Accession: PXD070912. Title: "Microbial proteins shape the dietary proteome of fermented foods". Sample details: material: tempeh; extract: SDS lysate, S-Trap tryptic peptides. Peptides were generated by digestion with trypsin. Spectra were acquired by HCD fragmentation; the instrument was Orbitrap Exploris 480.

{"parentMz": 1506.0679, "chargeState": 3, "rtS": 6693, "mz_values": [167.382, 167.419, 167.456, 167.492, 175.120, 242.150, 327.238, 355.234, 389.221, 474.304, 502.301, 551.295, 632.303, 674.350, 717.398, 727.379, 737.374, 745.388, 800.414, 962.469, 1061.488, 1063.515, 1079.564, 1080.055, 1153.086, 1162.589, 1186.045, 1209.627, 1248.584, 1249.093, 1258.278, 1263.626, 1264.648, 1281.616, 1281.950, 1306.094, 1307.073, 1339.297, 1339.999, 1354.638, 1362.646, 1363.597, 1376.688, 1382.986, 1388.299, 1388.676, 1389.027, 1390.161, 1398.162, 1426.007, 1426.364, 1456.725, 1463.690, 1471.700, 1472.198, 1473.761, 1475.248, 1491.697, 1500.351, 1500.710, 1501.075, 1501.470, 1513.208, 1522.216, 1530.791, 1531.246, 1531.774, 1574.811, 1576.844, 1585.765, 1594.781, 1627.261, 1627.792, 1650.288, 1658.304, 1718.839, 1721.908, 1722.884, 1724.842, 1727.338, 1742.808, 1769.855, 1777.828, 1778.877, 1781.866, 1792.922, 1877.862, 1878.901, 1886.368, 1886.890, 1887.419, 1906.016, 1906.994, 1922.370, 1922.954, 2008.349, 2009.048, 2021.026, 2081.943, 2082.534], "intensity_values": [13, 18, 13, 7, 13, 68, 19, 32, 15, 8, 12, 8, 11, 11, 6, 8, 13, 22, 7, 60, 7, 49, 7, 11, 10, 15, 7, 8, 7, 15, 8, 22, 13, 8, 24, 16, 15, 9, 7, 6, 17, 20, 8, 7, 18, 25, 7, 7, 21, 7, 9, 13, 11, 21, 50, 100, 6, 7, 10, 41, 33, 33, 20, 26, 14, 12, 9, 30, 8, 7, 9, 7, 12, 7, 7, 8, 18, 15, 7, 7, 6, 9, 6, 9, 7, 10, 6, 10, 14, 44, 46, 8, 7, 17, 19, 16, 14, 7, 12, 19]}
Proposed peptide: GALIFGDAPNNMQQFHNQDIFHDLAFTPLTVTPQGEYNVR
Est. probability: 0.99
Modifications: none | Calculated mass: 4515.1706 Da | Cleavages seen: 22 of 39 | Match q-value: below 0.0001 | Residues the ladder does not order: G1-L3, G6-D7, P9-M12, Q13-F15, H16-D19, P28-L29, P33-E36, Y37-V39
Fragment ions: y1 175.120; b3 242.150; a4 327.238; b4 355.234; a5 474.304; b5 502.301; y4 551.295; b7 674.350; a8 717.398; b8-H2O 727.379; y13^2 737.374; b8 745.388; y8 962.469; y9 1063.515; y19^2 1079.564; y20^2 1153.086; y10 1162.589; y21^2 1209.627; b22^2 1248.584; b22^2+i 1249.093; y11 1263.626; b23^2 1306.094; b24^2 1362.646; b25^2 1398.162; y25^2 1456.725; b26^2 1471.700; b26^2+i 1472.198; y13 1473.761; b27-H2O^2 1513.208; b27^2 1522.216; y14 1574.811; y27-NH3^2 1585.765; b29^2 1627.261; y28^2 1658.304; b31-NH3^2 1718.839; y15 1721.908; b31^2 1727.338; b32^2 1777.828; y16 1792.922; y32-NH3^2 1877.862; y32^2 1886.368; y17 1906.016; y18 2021.026; b19-NH3 2081.943